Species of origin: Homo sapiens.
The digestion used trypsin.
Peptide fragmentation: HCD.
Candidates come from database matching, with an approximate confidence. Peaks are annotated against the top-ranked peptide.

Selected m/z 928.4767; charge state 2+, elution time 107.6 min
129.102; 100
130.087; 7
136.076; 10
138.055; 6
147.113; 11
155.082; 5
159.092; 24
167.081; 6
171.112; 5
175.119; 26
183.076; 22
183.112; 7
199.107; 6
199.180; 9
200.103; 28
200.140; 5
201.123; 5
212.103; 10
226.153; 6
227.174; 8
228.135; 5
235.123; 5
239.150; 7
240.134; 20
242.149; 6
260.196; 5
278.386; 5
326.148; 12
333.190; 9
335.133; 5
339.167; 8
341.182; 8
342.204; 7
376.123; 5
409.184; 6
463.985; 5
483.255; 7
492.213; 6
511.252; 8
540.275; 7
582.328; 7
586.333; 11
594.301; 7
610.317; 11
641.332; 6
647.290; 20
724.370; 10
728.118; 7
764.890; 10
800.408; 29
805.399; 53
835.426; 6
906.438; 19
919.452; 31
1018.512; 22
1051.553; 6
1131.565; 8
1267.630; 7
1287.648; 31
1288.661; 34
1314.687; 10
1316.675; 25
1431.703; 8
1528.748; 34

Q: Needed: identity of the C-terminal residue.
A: The residue is lysine (K).

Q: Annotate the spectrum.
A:
147.113  y1 +K
333.190  y2 +W
594.301  y4 +NF
805.399  y6 +PN
919.452  y7 +N
1018.512  y8 +V
1316.675  y11 +GQL
1431.703  y12 +N(deam)
1528.748  y13 +P
764.890  y13²⁺
200.103  b2 +AQ
540.275  b5 +KPN(deam)
1051.553  b10
129.102  y1-H2O
130.087  y1-NH3
183.076  b2-NH3
326.148  internal-NPN
341.182  internal-KPN(deam)
511.252  internal-PN(deam)GQL
610.317  internal-PN(deam)GQLV
159.092  W immonium

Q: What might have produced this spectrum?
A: AQKPN(deam)GQLVNPNNFWK
Confidence: 99%

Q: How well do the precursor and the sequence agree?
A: From the calculated m/z, 928.4761, an error of +0.6 ppm follows.

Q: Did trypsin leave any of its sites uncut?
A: Zero missed sites.